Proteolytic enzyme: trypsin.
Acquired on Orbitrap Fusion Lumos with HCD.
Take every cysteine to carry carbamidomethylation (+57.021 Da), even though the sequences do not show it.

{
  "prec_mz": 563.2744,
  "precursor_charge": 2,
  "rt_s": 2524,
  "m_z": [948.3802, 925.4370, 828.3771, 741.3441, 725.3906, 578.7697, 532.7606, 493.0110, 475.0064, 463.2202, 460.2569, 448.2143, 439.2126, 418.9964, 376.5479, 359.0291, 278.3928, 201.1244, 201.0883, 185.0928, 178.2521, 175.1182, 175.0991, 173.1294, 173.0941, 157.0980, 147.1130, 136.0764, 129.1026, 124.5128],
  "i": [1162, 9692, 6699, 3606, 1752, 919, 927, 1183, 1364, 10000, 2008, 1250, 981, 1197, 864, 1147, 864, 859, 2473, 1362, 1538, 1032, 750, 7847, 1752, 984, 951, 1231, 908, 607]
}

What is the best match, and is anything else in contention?
SIPSSSQYEK (99%)

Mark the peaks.
147.1130 = y1; 439.2126 = y3; 741.3441 = y6; 828.3771 = y7; 925.4370 = y8; 463.2202 = y8++; 201.1244 = b2; 129.1026 = y1-H2O; 173.1294 = a2; 157.0980 = int. PS-CO; 185.0928 = int. PS; 136.0764 = imm(Y)

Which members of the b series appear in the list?
b2.